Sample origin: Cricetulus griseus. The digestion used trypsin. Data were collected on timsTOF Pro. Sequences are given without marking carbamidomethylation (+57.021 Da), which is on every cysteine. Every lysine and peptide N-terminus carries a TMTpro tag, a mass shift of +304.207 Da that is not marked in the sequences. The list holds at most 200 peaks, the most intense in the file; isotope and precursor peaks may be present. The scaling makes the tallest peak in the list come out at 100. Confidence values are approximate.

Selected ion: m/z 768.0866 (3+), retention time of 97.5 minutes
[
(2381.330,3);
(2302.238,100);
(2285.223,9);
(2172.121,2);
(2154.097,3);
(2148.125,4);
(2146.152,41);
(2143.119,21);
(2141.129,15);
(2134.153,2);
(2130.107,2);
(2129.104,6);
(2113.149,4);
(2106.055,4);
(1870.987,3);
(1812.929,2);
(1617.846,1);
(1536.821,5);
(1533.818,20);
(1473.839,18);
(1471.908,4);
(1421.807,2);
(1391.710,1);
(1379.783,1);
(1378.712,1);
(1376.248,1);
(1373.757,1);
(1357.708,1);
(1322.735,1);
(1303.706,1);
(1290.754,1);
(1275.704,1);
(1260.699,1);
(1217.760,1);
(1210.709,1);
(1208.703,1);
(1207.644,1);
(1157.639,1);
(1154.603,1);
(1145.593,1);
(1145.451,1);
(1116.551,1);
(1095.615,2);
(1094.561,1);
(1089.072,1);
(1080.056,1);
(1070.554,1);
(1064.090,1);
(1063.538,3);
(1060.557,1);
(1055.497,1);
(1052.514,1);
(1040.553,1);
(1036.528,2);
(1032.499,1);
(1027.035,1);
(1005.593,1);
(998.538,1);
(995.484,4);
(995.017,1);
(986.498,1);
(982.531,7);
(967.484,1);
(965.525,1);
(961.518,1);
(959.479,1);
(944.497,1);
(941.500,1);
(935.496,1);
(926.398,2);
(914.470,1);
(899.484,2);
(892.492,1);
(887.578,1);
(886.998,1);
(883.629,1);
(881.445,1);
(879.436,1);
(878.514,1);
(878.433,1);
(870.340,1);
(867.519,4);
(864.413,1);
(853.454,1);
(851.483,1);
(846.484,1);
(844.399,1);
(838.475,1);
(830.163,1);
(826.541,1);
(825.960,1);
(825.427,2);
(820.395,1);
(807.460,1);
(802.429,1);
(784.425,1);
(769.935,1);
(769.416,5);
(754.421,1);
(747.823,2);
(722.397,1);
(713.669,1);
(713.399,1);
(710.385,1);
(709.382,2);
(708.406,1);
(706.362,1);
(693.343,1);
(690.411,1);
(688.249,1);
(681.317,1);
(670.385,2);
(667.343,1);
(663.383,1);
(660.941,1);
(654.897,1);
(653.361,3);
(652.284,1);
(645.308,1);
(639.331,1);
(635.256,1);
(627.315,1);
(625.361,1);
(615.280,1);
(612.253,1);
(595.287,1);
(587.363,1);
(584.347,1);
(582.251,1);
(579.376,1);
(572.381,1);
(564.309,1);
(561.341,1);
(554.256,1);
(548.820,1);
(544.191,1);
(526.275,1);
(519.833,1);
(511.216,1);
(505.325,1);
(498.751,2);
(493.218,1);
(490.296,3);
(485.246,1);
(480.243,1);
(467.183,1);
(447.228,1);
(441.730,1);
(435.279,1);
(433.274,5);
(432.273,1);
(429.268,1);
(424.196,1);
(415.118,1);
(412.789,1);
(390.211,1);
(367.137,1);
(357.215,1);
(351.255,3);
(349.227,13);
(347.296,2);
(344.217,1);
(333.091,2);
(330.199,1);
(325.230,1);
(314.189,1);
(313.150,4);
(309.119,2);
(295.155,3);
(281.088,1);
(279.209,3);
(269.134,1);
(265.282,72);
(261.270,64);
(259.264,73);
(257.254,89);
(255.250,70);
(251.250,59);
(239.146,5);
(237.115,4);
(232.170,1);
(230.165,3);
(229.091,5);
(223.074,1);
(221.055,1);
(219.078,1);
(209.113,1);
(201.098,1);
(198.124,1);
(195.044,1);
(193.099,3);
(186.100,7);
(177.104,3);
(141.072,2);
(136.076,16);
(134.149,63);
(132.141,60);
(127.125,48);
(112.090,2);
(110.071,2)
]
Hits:
  QGYNNNVLIDMEKR, 90%
Modified residues: only the fixed ones
Bonds covered: 9 of 13
Precursor neutral mass: 2301.238 Da
Fragment ions:
867.519	y4
982.531	y5
1095.615	y6
1208.703	y7
1421.807	y9
935.496	y13++
433.274	b1
490.296	b2
653.361	b3
881.445	b5
995.484	b6
1094.561	b7
1207.644	b8
1290.754	y8-NH3
864.413	b5-NH3
1303.706	b9-NH3
625.361	a3
853.454	a5
2302.238	precursor
136.076	imm Y
127.125	tag reporter
132.141	tag reporter
134.149	tag reporter